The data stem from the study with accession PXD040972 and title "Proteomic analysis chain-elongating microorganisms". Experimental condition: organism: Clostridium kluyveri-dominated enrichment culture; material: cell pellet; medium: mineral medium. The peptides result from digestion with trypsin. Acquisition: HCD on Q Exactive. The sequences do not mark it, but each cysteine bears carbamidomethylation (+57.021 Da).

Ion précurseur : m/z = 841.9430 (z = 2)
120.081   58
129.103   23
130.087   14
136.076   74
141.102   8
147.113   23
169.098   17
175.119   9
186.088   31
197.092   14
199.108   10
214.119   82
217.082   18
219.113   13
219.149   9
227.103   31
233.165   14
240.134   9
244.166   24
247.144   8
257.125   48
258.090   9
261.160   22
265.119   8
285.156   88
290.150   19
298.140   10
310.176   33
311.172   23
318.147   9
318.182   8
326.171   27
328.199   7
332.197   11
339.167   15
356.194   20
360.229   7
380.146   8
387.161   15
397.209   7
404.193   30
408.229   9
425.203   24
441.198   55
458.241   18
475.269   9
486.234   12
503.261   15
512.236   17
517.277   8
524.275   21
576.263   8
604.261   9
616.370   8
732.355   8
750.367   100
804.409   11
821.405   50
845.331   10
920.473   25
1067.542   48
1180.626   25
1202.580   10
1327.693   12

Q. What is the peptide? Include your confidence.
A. VNAAFIFVAPEVDYK (confidence 99%)

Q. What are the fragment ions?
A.
120.081: immonium F
129.103: y1-H2O
130.087: y1-NH3
136.076: immonium Y
141.102: int. AP-CO
147.113: y1
169.098: int. AP
186.088: int. NA
197.092: b2-NH3
199.108: int. PE-CO
214.119: b2
219.113: int. AF
219.149: int. FV-CO
227.103: int. PE
233.165: int. FI-CO
247.144: int. FV
257.125: int. NAA
261.160: int. FI
285.156: b3
290.150: int. AAF
298.140: int. APE
310.176: y2
318.182: int. FVA
326.171: int. PEV
328.199: a4
332.197: int. AFI
339.167: b4-NH3
356.194: b4
360.229: int. IFV
397.209: int. VAPE
404.193: int. NAAF
408.229: int. FIF
425.203: y3
441.198: int. PEVD
475.269: a5
486.234: b5-NH3
503.261: b5
524.275: y4
604.261: int. PEVDY
732.355: y6-H2O
750.367: y6
821.405: y7
920.473: y8
1067.542: y9
1180.626: y10
1327.693: y11

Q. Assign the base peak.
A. Peak at m/z 750.367, assigned y6: the last 6 residues (PEVDYK), charge 1+.

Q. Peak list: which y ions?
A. y1, y2, y3, y4, y6, y7, y8, y9, y10 and y11.

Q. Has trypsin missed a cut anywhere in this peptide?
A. Missed sites: 0.

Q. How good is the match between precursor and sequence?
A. theoretical_mz=841.9431; error=-0.1 ppm.